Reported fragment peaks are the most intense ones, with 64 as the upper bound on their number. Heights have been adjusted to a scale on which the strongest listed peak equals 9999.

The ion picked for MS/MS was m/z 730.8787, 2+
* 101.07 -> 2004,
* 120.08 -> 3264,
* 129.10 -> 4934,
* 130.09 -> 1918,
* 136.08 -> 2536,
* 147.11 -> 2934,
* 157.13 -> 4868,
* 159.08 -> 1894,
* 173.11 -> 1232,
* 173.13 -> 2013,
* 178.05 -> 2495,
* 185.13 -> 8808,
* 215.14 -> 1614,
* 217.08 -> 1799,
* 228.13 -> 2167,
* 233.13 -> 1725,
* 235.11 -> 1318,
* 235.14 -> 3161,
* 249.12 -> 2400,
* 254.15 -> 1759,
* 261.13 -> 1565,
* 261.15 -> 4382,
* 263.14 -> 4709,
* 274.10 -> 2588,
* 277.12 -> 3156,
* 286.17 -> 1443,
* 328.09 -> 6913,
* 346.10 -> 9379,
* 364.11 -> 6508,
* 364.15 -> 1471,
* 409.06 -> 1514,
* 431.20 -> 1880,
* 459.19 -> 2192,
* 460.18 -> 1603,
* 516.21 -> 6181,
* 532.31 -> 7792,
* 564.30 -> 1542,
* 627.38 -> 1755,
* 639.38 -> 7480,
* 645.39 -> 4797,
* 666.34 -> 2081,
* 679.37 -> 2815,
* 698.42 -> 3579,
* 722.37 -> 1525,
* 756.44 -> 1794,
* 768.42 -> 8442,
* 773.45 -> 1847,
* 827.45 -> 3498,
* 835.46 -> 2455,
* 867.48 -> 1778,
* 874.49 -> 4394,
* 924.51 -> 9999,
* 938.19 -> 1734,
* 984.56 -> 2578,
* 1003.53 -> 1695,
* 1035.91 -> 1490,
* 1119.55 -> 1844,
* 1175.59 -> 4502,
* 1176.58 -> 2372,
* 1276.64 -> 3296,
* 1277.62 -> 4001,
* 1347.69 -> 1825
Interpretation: IATGDETQIGTINK (fairly high, 90%)
Mods: none; Calculated monoisotopic mass: 1459.7518 Da; Intensity explained: 32%; Backbone bonds with an ion: 9 of 13; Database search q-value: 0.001; Specificity: one end was not made by the enzyme; Residues the ladder does not order: I1-A2, G4-D5, G10-I12
Interpreted peaks: 185.13 [b2], 532.31 [y5], 129.10 [y1-H2O], 157.13 [a2], 645.39 [y6], 1175.59 [y11], 874.49 [y8], 261.15 [y2], 1276.64 [y12], 147.11 [y1], 274.10 [int(TGD)], 101.07 [Imm-Q], 130.09 [y1-NH3], 773.45 [y7], 627.38 [y6-H2O], 1003.53 [y9], 722.37 [parent-NH3^2+], 286.17 [b3]

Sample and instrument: Sample conditions: organism: bacterioplankton community (unclassified bacteria); material: seawater, 0.2-3 µm filter fraction (free-living bacteria); setting: coastal North Sea, 1 m depth, spring phytoplankton bloom; time: sampling day 7; time of day: 9 pm (late); fraction: gel slice 19. For digestion, trypsin was used. The instrument in this experiment was Q Exactive; ions were fragmented by HCD.